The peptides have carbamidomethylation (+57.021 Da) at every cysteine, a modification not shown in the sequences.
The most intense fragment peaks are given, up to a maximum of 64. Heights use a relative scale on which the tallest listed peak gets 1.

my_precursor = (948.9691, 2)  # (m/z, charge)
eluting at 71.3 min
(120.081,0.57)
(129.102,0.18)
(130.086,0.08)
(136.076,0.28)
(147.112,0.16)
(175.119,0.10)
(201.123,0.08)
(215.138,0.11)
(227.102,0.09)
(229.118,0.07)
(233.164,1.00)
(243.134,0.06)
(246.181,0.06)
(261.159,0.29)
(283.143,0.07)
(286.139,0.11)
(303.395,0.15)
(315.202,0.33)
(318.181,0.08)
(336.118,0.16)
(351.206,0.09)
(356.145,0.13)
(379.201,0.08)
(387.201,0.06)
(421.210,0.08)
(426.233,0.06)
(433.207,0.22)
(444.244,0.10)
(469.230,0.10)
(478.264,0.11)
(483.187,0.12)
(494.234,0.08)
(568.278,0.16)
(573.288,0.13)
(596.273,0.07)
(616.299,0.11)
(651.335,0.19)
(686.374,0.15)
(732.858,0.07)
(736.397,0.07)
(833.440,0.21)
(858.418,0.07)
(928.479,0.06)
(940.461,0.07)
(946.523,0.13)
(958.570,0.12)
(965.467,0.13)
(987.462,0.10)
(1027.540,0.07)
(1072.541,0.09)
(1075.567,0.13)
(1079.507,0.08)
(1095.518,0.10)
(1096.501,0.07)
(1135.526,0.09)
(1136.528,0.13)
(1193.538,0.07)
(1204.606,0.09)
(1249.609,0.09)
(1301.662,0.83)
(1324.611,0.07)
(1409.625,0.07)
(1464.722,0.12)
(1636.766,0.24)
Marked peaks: 120.081: immonium F | 129.102: y1-H2O | 130.086: y1-NH3 | 136.076: immonium Y | 147.112: y1 | 201.123: y2-NH3 | 215.138: internal-EL-CO | 227.102: internal-PE | 233.164: a2 | 243.134: internal-EL | 261.159: b2 | 286.139: internal-IGD | 315.202: y3 | 318.181: b3 | 336.118: internal-GDY | 356.145: internal-PEE | 426.233: y4-H2O | 433.207: b4 | 444.244: y4 | 469.230: internal-PEEL | 568.278: a5 | 573.288: y5 | 596.273: b5 | 616.299: internal-PEELF | 651.335: y11^2 | 686.374: y6 | 732.858: y12^2 | 833.440: y7 | 940.461: precursor-NH3^2 | 946.523: y8 | 1075.567: y9 | 1204.606: y10 | 1301.662: y11 | 1464.722: y12 | 1636.766: y14
Proposed peptides:
  FIGDYPEELFIEEPAK (99%)
PTMs: none
Calculated monoisotopic mass: 1895.9193 Da
Precursor mass error: +2.3 ppm
Matched intensity: 73%
Cleavages seen: 13 of 15
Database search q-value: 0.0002
Precursor neutral mass: 1895.924 Da

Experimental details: Enzymatic digestion was performed using trypsin. Fragmented by HCD.